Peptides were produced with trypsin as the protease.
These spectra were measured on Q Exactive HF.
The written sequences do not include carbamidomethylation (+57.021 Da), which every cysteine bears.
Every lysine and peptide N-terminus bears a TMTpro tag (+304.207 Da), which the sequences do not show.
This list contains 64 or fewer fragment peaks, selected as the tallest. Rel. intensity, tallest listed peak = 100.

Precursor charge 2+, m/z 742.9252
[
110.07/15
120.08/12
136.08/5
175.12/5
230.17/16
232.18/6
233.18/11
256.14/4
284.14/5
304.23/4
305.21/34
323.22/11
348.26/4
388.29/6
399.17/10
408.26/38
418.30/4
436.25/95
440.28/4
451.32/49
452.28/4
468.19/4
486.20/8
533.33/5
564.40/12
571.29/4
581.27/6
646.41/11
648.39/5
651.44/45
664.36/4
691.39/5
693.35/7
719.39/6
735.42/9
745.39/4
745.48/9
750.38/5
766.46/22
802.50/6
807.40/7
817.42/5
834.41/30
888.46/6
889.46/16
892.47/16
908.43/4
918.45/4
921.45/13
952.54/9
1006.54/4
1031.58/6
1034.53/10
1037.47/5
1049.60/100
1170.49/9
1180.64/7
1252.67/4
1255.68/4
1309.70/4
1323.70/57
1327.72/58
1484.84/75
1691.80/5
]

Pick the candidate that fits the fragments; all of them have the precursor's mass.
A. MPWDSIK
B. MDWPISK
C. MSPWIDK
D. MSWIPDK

A; MPWDSIK.

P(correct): 99%
Identified fragments: int(PW-CO) = 256.14, int(PW) = 284.14, intact tag = 305.21, int(PWD) = 399.17, a1+ = 408.26, b1+ = 436.25, y1+ = 451.32, int(PWDS) = 486.20, y2+ = 564.40, y3+ = 651.44, a3+ = 691.39, b3+ = 719.39, y4+ = 766.46, b4+ = 834.41, b5+ = 921.45, y5+ = 952.54, a6+ = 1006.54, y6-H2O+ = 1031.58, b6+ = 1034.53, y6+ = 1049.60, p+ = 1484.84